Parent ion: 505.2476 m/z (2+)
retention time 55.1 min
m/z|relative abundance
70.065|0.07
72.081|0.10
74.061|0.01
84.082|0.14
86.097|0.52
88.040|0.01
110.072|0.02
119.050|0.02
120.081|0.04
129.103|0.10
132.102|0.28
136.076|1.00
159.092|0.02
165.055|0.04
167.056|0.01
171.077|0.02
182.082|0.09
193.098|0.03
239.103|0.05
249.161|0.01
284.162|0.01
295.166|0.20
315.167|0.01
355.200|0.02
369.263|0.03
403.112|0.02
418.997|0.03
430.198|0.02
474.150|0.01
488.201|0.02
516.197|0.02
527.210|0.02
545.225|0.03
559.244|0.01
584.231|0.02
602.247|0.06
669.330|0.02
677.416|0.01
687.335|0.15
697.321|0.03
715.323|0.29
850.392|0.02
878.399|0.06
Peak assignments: 132.102 (y1 +L), 295.166 (y2 +Y), 315.167 (b3 +KAD), 430.198 (b4 +D), 545.225 (b5 +D), 602.247 (b6 +G), 715.323 (b7 +I), 878.399 (b8 +Y), 527.210 (b5-18), 584.231 (b6-18), 697.321 (b7-18), 687.335 (a7), 403.112 (internal DDDG), 84.082 (imm(K-17)), 86.097 (imm(L/I)), 88.040 (imm(D)), 136.076 (imm(Y))
Peptide call: KADDDGIYL - 99%
Modifications: none | Precursor mass error: +4.2 ppm | Share of listed intensity explained: 77% | Cleavages seen: 6 of 8 | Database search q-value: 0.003 | Protein: Obscurin-like protein 1 (OBSL1, O75147) | Protein's organism: Homo sapiens | Observed mass: 1008.481 Da

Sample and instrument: The sample derives from Homo sapiens. The sample: extract: MHC class I immunoprecipitated peptides. There was no protease digestion in this experiment. The mass spectrometer used for acquisition was orbitrap.